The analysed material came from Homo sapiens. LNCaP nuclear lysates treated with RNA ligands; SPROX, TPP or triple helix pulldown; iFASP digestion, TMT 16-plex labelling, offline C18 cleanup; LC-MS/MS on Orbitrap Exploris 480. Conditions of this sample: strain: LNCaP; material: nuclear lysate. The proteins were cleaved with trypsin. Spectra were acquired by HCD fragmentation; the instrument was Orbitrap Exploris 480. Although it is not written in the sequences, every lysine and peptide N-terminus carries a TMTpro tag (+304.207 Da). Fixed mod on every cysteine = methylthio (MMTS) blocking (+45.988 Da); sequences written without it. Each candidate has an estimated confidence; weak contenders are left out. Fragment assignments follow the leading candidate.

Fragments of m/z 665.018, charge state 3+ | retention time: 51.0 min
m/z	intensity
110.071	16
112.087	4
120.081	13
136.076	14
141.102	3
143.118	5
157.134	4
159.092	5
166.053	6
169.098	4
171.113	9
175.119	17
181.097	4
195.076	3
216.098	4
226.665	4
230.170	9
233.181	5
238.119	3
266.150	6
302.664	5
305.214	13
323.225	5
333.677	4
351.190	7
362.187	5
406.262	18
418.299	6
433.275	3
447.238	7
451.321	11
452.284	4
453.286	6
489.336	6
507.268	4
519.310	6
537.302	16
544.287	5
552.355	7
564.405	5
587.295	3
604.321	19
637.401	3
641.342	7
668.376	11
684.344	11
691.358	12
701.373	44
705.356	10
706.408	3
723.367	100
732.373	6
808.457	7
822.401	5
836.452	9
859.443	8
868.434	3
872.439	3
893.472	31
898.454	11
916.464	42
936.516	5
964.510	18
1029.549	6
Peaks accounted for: b4 at 723.367, y6 at 701.373, y9 at 916.464, b6 at 893.472, y5 at 604.321, b1 at 406.262, b7 at 964.510, y1 at 175.119, b2 at 537.302, tag ion at 305.214, immonium F at 120.081, y9-H2O at 898.454, y6-NH3 at 684.344, b4-H2O at 705.356, internal GI at 171.113, b5 at 836.452, y8 at 859.443, a5 at 808.457, y6++ at 351.190, y10 at 1029.549, internal PPA at 266.150, internal GI-CO at 143.118, a7 at 936.516, y5++ at 302.664, y4 at 507.268, internal GGT at 216.098, immonium R-NH3 at 112.087, internal PA at 169.098, internal PA-CO at 141.102, y5-NH3 at 587.295
Hits:
* TMEGIGAIGGTPPAFNR | 0.99
Mods: only the fixed ones
Chemical formula: C81[13C]7H142N22[15N]2O26S
Calculated monoisotopic mass: 1992.0423 Da
Backbone bonds with an ion: 12 of 16
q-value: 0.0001
Protein: Non-POU domain-containing octamer-binding protein (NONO, Q15233)
Location: 440-456
Protein's organism: Homo sapiens
Measured neutral mass: 1992.032 Da
Residues the ladder does not order: E3-G4, G10-T11, A14-N16